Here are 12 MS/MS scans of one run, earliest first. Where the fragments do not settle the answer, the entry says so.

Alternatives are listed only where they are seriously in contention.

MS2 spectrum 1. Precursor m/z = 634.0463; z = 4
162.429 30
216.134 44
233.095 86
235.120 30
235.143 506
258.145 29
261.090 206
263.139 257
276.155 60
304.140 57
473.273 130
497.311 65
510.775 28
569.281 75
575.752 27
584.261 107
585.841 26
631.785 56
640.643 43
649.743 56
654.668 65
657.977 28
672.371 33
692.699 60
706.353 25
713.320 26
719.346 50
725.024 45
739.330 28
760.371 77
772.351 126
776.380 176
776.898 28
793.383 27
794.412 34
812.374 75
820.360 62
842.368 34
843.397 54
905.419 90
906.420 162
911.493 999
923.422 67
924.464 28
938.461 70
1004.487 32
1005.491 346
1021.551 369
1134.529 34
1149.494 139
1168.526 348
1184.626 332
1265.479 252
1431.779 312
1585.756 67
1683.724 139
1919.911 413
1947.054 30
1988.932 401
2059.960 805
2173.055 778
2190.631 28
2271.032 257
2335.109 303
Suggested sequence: VYIAS[Phospho]PHSS[Phospho]PAHSKPAAAQPTGAK
Confidence: tentative, 50%
Alternative assignments: VYIAS[Phospho]PHSSPAHS[Phospho]KPAAAQPTGAK (doubtful, 30%); VYIAS[Phospho]PHS[Phospho]SPAHSKPAAAQPTGAK (doubtful, 10%)
The doubt is over which residue is modified.
Source protein: WD repeat-containing protein 11 (wdr11, A0A6P6QMY6); Protein positions: 205-228
Fragment annotation, taking the likeliest candidate: int. SK 216.13 | int. PH 235.12 | a2 235.14 | y3-17 258.15 | b2 263.14 | y5 473.27 | y19^3+ 640.64 | y7 672.37 | y17-98^2+ 794.41 | y17^2+ 843.40 | y10 911.49 | y15 1431.78 | y19 1919.91 | y20-98 1988.93 | b20-98 2059.96 | y22-98 2173.06 | y22 2271.03

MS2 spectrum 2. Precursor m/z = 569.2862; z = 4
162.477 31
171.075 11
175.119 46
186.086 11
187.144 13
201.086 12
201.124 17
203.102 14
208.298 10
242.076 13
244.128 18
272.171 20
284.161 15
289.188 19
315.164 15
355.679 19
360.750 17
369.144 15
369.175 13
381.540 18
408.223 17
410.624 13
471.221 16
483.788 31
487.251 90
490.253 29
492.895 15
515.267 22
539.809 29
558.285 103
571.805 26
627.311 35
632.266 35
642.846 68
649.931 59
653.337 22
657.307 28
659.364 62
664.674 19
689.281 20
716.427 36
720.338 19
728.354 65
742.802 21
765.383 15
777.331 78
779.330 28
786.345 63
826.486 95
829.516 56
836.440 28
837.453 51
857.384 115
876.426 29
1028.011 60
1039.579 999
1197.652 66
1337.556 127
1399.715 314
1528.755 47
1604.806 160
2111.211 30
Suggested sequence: KDSGVASTEDSGSSHITAAAIAAK
Confidence: fairly confident, 90%
Formula: C93H156N28O38; Precursor error: +0.9 ppm
Fragment annotation: y2-17 201.12 | b2 244.13 | y3 289.19 | int. SGVA 315.16 | y10^2+ 483.79 | b5 487.25 | b6 558.29 | b7-18 627.31 | y14^2+ 642.85 | y8 716.43 | b8-18 728.35 | y9 829.52 | y13 1197.65 | y15 1399.72 | y16 1528.76

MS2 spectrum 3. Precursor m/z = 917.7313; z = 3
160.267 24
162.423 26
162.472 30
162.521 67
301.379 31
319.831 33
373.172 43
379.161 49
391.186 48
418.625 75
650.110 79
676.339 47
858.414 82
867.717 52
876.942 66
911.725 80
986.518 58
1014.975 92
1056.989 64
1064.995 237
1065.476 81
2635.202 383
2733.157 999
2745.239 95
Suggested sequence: QPS[Phospho]TETC[Carbamidomethyl]DSSNIHEVKPEQIEDK
Confidence: leaning, 70%
Alternative assignments: QPST[Phospho]ETC[Carbamidomethyl]DSSNIHEVKPEQIEDK (doubtful, 20%)
The doubt is over which residue is modified.
Source protein: Microtubule-associated protein (LOC113108378, A0A6P6Q501); Protein positions: 389-411
Fragment annotation, taking the likeliest candidate: y3-18 373.17 | y3 391.19 | y11^2+ 676.34 | y7 858.41 | y15^2+ 876.94 | prec-18^3+ 911.73 | y8 986.52 | y18^2+ 1065.00

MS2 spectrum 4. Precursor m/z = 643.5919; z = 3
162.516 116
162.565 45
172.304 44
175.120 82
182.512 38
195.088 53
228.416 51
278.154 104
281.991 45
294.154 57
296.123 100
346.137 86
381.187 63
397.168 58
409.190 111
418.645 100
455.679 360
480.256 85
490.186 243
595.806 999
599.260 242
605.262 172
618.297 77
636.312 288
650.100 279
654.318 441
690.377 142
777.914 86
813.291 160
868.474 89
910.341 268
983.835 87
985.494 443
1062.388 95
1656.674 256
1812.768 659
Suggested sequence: VGHSVSSPTS[Phospho]PC[Carbamidomethyl]EDMMK
Confidence: fairly confident, 95%
Formula: C74H122N21O31PS3; Precursor error: +1.2 ppm; Source protein: Phytanoyl-CoA hydroxylase-interacting protein-like isoform X1 (LOC113056352, A0A6P6L2T9); Protein positions: 7-23
Fragment annotation: y2 278.15 | b3 294.15 | b4 381.19 | y3 409.19 | y7^2+ 455.68 | b5 480.26 | y8-98^2+ 490.19 | b7-18 636.31 | b7 654.32 | y6 813.29 | y7 910.34

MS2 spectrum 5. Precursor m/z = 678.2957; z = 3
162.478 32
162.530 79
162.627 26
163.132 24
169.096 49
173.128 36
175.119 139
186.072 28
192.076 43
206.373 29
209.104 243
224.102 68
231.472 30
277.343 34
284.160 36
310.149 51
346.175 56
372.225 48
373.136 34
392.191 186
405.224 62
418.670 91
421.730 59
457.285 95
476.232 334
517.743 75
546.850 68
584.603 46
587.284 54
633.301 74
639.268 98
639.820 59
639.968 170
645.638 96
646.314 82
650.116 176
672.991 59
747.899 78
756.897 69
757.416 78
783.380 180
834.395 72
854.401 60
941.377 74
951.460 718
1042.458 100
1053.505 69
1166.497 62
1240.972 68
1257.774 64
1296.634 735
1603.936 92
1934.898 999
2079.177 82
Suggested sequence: S[Phospho]PTNAGEPFTPAHEENVR
Confidence: leaning, 80%
Alternative assignments: SPT[Phospho]NAGEPFTPAHEENVR (doubtful, 5%)
The doubt is over which residue is modified.
Source protein: Mapk-regulated corepressor-interacting protein 1 (mcrip1, A0A6P6JUB5); Protein positions: 20-37
Fragment annotation, taking the likeliest candidate: int. PA 169.10 | y1 175.12 | int. AH 209.10 | int. PFT 346.18 | int. EEN 373.14 | y6^2+ 392.19 | y8^2+ 476.23 | b7-98 639.27 | y11-18^2+ 639.82 | prec-98^3+ 645.64 | y5 646.31 | y6 783.38 | y15^2+ 834.40 | y7 854.40 | y8 951.46 | y11 1296.63

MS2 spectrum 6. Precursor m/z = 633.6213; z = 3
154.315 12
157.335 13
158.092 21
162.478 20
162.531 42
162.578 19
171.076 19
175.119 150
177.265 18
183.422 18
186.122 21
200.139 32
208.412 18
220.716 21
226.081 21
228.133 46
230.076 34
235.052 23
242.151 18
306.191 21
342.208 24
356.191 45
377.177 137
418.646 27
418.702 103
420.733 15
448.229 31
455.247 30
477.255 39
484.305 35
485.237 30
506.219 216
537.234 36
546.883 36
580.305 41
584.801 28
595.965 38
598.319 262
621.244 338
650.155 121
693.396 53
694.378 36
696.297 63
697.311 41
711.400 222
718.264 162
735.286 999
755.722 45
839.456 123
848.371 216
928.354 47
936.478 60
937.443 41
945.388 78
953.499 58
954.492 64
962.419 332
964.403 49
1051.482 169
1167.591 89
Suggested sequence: S[Phospho]TGKEILQNLNDESDR
Confidence: leaning, 65%
Alternative assignments: ST[Phospho]GKEILQNLNDESDR (doubtful, 30%)
The doubt is over which residue is modified.
Fragment annotation, taking the likeliest candidate: y1-17 158.09 | b2-98 171.08 | y1 175.12 | int. GK 186.12 | int. NL-28 200.14 | int. NL 228.13 | int. ND 230.08 | int. LQ 242.15 | b4-98 356.19 | y3 377.18 | b9-98^2+ 477.26 | b5-98 485.24 | y4 506.22 | y9-17^2+ 537.23 | b6-98 598.32 | y5 621.24 | b6 696.30 | b12^2+ 697.31 | b7-98 711.40 | y6-17 718.26 | y6 735.29 | b8-98 839.46 | y7 848.37 | b8 937.44 | y8-17 945.39 | b9-98 953.50 | y8 962.42 | b9 1051.48

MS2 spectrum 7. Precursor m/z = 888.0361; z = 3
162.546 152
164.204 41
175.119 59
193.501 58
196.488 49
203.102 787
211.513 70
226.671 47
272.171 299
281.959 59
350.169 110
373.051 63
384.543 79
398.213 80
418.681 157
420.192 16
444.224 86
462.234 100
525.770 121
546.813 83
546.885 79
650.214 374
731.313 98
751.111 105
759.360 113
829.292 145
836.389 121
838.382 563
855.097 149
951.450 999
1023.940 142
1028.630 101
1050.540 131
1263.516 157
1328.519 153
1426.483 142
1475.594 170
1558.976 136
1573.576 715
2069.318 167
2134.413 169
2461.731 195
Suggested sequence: ARTDHGAEIVYQS[Phospho]PDISMDGS[Phospho]PR
Confidence: leaning, 65%
Alternative assignments: ARTDHGAEIVY[Phospho]QSPDISMDGS[Phospho]PR (doubtful, 15%)
The doubt is over which residue is modified.
Fragment annotation, taking the likeliest candidate: y1 175.12 | y2 272.17 | y4-98 398.21 | b4 444.22 | b10^2+ 525.77 | y7-98 731.31 | y7 829.29 | b8 838.38 | b9 951.45 | b10 1050.54

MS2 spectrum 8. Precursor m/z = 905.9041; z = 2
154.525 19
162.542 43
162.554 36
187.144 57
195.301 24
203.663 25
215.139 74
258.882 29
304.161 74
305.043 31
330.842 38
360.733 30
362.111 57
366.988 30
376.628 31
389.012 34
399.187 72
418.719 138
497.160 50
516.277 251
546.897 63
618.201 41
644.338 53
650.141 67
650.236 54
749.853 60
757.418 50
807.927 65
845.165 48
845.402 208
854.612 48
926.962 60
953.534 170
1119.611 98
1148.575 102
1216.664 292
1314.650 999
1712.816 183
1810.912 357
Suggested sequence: TLS[Phospho]DPPS[Phospho]PVLQGPQSK
Confidence: fairly confident, 85%
Formula: C72H121N19O31P2; Precursor error: -0.8 ppm
Fragment annotation: a2 187.14 | b2 215.14 | int. PPS[Phospho] 362.11 | b4-98 399.19 | b4 497.16 | y5 516.28 | y6 644.34 | y14-98^2+ 749.85 | y7 757.42 | y9 953.53 | y11-98 1119.61 | y12-98 1216.66 | y12 1314.65

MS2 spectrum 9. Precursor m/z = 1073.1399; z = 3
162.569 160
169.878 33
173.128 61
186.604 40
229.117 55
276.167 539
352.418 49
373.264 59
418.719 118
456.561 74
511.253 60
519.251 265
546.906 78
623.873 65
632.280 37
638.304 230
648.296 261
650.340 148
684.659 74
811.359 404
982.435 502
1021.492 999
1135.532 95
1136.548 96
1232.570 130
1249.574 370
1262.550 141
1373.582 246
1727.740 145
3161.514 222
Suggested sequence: SLSHTHSYS[Phospho]PITVESDFNNPLYEAGDTR
Confidence: tentative, 45%
Alternative assignments: SLS[Phospho]HTHSYSPITVESDFNNPLYEAGDTR (doubtful, 10%); SLSHTHS[Phospho]YSPITVESDFNNPLYEAGDTR (doubtful, 10%); S[Phospho]LSHTHSYSPITVESDFNNPLYEAGDTR (doubtful, 10%)
The doubt is over which residue is modified.
Fragment annotation, taking the likeliest candidate: a2 173.13 | int. VE 229.12 | y2 276.17 | y9^2+ 511.25 | y5 519.25 | y6 648.30 | y7 811.36 | b9-98 982.44 | y9 1021.49 | y10 1135.53 | y11-17 1232.57 | y11 1249.57 | b12-18 1373.58 | y15 1727.74

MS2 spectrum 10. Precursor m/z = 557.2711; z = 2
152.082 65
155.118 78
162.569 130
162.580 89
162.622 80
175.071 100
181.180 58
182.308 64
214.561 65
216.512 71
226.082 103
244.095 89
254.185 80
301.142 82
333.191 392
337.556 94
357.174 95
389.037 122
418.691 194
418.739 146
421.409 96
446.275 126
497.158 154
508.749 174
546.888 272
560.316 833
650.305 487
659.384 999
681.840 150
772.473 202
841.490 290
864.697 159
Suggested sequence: SSS[Phospho]LVNLWK
Confidence: fairly confident, 90%
Alternative assignments: SS[Phospho]SLVNLWK (doubtful, 5%)
The doubt is over which residue is modified.
Formula: C47H77N12O17P; Precursor error: +0.8 ppm
Fragment annotation, taking the likeliest candidate: b2 175.07 | b3-98 244.10 | y2 333.19 | b4-98 357.17 | y3 446.28 | y4 560.32 | y5 659.38 | y6 772.47 | y7-98 841.49

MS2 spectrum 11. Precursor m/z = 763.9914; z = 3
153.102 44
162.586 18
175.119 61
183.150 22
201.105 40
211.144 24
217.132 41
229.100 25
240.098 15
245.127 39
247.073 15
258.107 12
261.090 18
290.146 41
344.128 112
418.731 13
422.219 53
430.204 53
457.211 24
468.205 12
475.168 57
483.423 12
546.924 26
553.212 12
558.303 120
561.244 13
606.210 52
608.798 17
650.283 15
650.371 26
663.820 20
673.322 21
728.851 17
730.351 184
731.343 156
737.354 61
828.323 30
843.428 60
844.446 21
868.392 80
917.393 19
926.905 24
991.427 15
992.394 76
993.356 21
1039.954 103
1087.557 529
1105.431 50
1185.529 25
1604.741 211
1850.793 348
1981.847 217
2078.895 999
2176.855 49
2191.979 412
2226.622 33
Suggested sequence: IPMDMMEQEPFLGDKAS[Phospho]DR
Confidence: confident, 99%
Formula: C93H149N24O35PS3; Precursor error: +0.3 ppm; Source protein: Anion exchange protein (slc4a4a, A0A6P6K565); Protein positions: 1050-1068
Fragment annotation: y1 175.12 | a2 183.15 | int. PM-28 201.11 | b2 211.14 | int. PF-28 217.13 | int. PM 229.10 | int. EQ-18 240.10 | int. PF 245.13 | int. MD 247.07 | int. EQ 258.11 | int. ME 261.09 | y2 290.15 | int. PMD 344.13 | y8-98^2+ 422.22 | y4-98 430.20 | b4 457.21 | int. PMDM 475.17 | y5-98 558.30 | int. PMDMM 606.21 | y11-98^2+ 608.80 | y6-98 673.32 | y7-98 730.35 | y13-98^2+ 737.35 | y7 828.32 | y8-98 843.43 | y15-98^2+ 868.39 | y17-98^2+ 991.43 | b17-17^2+ 992.39 | y18-98^2+ 1039.95 | y10-98 1087.56 | b9 1105.43 | y10 1185.53 | y14-98 1604.74 | y16-98 1850.79 | y17-98 1981.85 | y18-98 2078.90 | y18 2176.86

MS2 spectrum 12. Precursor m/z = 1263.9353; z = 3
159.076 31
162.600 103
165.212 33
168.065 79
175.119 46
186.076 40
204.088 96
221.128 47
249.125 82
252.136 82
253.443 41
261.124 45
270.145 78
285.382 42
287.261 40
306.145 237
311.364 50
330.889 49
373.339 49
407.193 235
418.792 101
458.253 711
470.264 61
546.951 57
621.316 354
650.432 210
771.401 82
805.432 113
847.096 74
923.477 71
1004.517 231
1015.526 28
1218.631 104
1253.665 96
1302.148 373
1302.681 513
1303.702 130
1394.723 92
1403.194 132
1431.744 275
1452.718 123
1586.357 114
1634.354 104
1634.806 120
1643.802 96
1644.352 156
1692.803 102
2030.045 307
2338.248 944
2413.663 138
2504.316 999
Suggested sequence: SAFTPATLSGSS[Phospho]PS[Phospho]PVLGQGEKVEGLQAQALYPWR
Confidence: doubtful, 35%
Alternative assignments: SAFTPAT[Phospho]LSGSSPS[Phospho]PVLGQGEKVEGLQAQALYPWR (doubtful, 15%); SAFTPATLS[Phospho]GSSPS[Phospho]PVLGQGEKVEGLQAQALYPWR (doubtful, 15%); SAFTPATLSGS[Phospho]SPS[Phospho]PVLGQGEKVEGLQAQALYPWR (doubtful, 10%)
The doubt is over which residue is modified.
Fragment annotation, taking the likeliest candidate: b2 159.08 | y1 175.12 | int. FT-28 221.13 | int. FT 249.13 | int. TPA-18 252.14 | int. YP 261.12 | int. TPA 270.15 | b3 306.15 | b4 407.19 | y3 458.25 | int. PATLS 470.26 | y4 621.32 | b8-18 771.40 | y6 805.43 | y8 1004.52 | y18^2+ 1015.53 | y23^2+ 1302.15 | y11 1302.68 | y12 1431.74 | y30-18^2+ 1634.81 | y30^2+ 1643.80 | y18 2030.05

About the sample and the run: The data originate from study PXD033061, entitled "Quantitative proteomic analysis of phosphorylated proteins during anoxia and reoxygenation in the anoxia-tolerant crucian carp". Taxon: Carassius carassius. Conditions of this sample: material: brain; extract: phosphopeptides (TiO2 enrichment). Enzyme: trypsin. Source instrument: Q Exactive.